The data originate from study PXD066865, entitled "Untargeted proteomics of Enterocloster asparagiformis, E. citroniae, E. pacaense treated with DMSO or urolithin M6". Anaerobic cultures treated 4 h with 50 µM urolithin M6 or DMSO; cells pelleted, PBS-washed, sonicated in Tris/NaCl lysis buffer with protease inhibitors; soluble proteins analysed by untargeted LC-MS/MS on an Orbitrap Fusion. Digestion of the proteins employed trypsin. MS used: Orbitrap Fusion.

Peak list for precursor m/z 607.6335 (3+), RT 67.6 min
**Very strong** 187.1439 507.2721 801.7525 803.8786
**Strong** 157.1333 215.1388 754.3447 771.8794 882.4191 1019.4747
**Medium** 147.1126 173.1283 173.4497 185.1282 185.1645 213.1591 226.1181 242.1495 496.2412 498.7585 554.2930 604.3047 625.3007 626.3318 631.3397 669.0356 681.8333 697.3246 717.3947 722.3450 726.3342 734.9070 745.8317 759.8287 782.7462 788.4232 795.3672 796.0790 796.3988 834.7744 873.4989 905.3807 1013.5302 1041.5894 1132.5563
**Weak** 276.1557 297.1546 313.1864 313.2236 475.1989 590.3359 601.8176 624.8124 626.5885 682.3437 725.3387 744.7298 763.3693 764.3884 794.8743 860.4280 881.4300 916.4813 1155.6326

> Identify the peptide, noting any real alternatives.
TLVNNM(ox)IHGVTEGYEK
ID confidence: 0.99
Other possibilities: none

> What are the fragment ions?
y1 at 147.11, y2 at 276.16, y4 at 496.24, y6 at 726.33, y8 at 882.42, y9 at 1019.47, y10 at 1132.56, y12(2+) at 697.32, y13(2+) at 754.34, y14(2+) at 803.88, y15(2+) at 860.43, b2 at 215.14, y13-CH4SO(2+) at 722.35, y13-NH3(2+) at 745.83, y14-CH4SO(2+) at 771.88, y14-H2O(2+) at 794.87, y14-NH3(2+) at 795.37, a2 at 187.14, internal LV-CO at 185.16, internal LV at 213.16, internal VNNM(ox) at 475.20

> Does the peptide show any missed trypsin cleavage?
No site was missed.

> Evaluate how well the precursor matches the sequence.
Compared with the calculated m/z (607.6331), the error amounts to +0.7 ppm.